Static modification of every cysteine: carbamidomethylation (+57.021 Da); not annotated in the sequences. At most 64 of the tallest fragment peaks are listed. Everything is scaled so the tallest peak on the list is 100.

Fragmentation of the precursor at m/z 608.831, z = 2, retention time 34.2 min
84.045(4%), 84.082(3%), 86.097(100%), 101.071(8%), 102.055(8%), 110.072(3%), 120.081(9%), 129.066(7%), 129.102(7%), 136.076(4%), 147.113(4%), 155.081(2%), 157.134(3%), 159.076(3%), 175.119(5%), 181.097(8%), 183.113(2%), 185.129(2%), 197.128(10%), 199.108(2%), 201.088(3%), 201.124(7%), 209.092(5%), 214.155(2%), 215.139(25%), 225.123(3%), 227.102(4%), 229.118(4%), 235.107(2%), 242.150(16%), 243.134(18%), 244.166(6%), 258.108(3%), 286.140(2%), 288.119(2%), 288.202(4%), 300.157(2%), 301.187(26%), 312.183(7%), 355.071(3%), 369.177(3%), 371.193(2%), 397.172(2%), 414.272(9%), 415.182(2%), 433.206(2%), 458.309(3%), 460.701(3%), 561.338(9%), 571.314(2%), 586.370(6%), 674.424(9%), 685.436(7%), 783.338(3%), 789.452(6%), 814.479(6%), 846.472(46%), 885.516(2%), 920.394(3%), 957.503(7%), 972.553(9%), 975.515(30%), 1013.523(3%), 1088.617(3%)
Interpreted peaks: 147.113 (y1 +K); 244.166 (y2 +P); 301.187 (y3 +G); 414.272 (y4 +I); 561.338 (y5 +F); 674.424 (y6 +I); 789.452 (y7 +D); 846.472 (y8 +G); 975.515 (y9 +E); 129.066 (b2 +GA); 242.150 (b3 +L); 371.193 (b4 +E); 129.102 (y1-H2O); 957.503 (y9-H2O); 571.314 (y11-H2O^2); 101.071 (a2); 214.155 (a3); 155.081 (int GP); 157.134 (int AL-CO); 185.129 (int AL); 201.124 (int DI-CO); 215.139 (int LE-CO); 225.123 (int LE-H2O); 229.118 (int DI); 243.134 (int LE); 286.140 (int GDI); 300.157 (int LEG); 415.182 (int LEGD); 433.206 (int GDIF); 84.045 (imm. E-H2O); 84.082 (imm. K-NH3); 86.097 (imm. L/I); 102.055 (imm. E); 120.081 (imm. F)
Proposed sequence: GALEGDIFIGPK (tentative, 60%) or GALEGDLFIGPK (doubtful, 35%)
The I/L forms fit the peaks equally well.

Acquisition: The sample originates from Homo sapiens. Ions fragmented via HCD.